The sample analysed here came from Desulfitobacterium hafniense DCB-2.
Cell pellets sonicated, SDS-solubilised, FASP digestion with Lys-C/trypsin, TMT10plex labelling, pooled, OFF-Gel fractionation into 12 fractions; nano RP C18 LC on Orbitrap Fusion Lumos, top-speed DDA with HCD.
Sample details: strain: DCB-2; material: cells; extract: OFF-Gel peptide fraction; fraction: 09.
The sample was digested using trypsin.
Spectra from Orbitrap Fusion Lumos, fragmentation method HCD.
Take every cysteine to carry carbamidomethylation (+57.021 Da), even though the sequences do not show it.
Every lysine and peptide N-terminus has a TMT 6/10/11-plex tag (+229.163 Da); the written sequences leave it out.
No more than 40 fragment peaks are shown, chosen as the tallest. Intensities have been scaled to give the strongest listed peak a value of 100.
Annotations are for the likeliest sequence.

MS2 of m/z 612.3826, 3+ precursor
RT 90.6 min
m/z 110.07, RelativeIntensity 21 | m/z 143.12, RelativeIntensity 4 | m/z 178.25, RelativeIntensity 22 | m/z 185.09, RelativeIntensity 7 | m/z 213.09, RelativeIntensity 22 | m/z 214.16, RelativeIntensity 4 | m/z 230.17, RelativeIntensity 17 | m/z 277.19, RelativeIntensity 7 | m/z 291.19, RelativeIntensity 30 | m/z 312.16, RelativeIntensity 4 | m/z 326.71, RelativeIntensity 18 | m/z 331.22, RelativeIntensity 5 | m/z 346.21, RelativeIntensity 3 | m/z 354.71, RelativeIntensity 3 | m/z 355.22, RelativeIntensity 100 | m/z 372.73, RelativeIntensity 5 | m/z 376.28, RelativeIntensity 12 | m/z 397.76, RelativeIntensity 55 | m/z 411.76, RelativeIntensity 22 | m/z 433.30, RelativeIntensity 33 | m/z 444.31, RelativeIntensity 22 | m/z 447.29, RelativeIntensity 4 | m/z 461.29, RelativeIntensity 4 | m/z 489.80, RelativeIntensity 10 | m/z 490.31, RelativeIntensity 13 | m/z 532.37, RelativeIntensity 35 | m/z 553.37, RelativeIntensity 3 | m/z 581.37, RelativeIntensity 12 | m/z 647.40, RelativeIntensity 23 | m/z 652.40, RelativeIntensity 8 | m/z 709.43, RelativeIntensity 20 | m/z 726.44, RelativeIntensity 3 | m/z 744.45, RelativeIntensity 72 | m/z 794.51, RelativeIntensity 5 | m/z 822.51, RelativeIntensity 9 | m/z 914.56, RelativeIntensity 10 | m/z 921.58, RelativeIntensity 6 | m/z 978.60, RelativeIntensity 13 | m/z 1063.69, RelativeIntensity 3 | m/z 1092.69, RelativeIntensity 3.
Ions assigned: 376.28 is y1, 433.30 is y2, 532.37 is y3, 647.40 is y4, 744.45 is y5, 372.73 is y5(2+), 914.56 is y7, 331.22 is b1, 444.31 is b2, 581.37 is b3, 291.19 is b3(2+), 652.40 is b4, 326.71 is b4(2+), 709.43 is b5, 355.22 is b5(2+), 822.51 is b6, 411.76 is b6(2+), 921.58 is b7, 461.29 is b7(2+), 978.60 is b8, 489.80 is b8(2+), 346.21 is b5-H2O(2+), 553.37 is a3, 794.51 is a6, 185.09 is internal-PN[Deamidated]-CO, 213.09 is internal-PN[Deamidated], 312.16 is internal-PN[Deamidated]V, 110.07 is imm. H, 230.17 is whole tag
Proposed peptides:
* TLHAGIVGLPN[Deamidated]VGK (0.99)
Chemical formula: C78[13C]8H145N19[15N]2O22
Calculated mass: 1834.1082 Da
Error: +9.7 ppm
Matched intensity: 82%
Backbone bonds with an ion: 13 of 13
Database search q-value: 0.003
Organism: Desulfitobacterium hafniense